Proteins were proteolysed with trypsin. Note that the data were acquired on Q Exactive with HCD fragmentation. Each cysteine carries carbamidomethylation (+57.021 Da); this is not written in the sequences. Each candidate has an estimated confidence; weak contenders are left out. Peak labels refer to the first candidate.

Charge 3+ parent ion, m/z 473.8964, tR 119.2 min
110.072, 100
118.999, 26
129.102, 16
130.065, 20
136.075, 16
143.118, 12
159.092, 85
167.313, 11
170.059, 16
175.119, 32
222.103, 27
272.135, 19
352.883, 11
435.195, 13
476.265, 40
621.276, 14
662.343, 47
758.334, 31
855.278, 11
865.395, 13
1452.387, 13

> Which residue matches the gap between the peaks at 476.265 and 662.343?
The match is tryptophan (W): gap 186.078, residue mass 186.079.

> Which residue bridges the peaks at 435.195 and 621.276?
The difference is 186.081, which corresponds to tryptophan (W), residue mass 186.079.

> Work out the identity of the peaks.
immonium H 110.072; immonium Y 136.075; immonium W 159.092; y1 175.119; b2 272.135; b3 435.195; y4 476.265; b4 621.276; y5 662.343; b5 758.334

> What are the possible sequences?
RDYWHWMGLR
Confidence: near certain